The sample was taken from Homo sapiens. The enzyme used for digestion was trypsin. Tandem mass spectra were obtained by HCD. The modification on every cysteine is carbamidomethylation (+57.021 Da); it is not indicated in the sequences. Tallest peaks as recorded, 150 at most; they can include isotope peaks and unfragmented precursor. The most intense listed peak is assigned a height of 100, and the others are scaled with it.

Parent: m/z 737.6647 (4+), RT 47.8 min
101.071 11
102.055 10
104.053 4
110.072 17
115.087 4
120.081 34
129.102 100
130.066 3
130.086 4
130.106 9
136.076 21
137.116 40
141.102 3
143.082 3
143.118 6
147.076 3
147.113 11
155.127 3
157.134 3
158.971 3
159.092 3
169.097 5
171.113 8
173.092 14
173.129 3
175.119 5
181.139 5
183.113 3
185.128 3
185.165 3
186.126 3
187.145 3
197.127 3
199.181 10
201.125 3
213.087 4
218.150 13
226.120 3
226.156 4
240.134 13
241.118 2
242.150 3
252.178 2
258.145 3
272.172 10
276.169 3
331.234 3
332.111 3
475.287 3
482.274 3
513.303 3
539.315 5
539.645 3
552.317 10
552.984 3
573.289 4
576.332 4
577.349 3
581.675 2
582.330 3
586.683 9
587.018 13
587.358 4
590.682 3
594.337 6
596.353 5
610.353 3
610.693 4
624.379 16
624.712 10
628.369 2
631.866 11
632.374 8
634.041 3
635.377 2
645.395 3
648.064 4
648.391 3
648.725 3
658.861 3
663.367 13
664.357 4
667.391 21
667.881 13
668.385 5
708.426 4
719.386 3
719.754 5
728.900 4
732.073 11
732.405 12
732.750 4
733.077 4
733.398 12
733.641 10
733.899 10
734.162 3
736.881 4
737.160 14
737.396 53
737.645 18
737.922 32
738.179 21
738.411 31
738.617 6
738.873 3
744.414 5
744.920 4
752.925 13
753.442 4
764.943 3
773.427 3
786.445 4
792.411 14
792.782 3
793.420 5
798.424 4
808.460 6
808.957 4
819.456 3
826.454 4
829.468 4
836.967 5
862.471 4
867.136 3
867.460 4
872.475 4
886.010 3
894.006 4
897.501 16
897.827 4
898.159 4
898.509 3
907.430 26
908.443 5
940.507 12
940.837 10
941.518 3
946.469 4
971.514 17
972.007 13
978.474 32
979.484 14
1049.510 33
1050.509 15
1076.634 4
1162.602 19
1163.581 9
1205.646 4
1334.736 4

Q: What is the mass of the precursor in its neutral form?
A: 2946.630 Da = 4 × (m/z − 1.00728).

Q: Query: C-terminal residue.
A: Lysine, K.

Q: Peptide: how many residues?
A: Peptide length = 29 residues.

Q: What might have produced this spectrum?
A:
* KELSDIAHRIVAPGKGILAADESTGSIAK: 0.99

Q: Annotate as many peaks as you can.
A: y_1 = 147.11, y_2 = 218.15, y_3 = 331.23, y_5 = 475.29, y_6 = 576.33, y_7 = 663.37, y_8 = 792.41, y_9 = 907.43, y_10 = 978.47, y_11 = 1049.51, y_12 = 1162.60, y_27^3 = 897.50, y_28^3 = 940.51, b_2 = 258.15, b_5 = 573.29, b_10^2 = 582.33, b_11^2 = 631.87, b_12^2 = 667.39, b_14^2 = 744.41, b_15^2 = 808.46, b_15^3 = 539.32, b_16^2 = 836.97, y_1-H2O = 129.10, y_1-NH3 = 130.09, y_2-NH3 = 201.13, b_2-H2O = 240.13, b_2-NH3 = 241.12, b_12-NH3^2 = 658.86, p-NH3^4 = 733.40, int(APG) = 226.12, int(DES) = 332.11, imm. E = 102.06, imm. H = 110.07, y_1-H2O iso1 = 130.11, b_15^3 iso1 = 539.65, b_14^2 iso1 = 744.92, y_8 iso1 = 793.42, b_15^2 iso1 = 808.96, y_27^3 iso1 = 897.83, y_27^3 iso2 = 898.16, y_28^3 iso1 = 940.84, y_10 iso1 = 979.48, y_11 iso1 = 1050.51

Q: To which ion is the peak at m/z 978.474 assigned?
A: Peak at m/z 978.474, assigned y_10: the last 10 residues (ADESTGSIAK), charge 1+.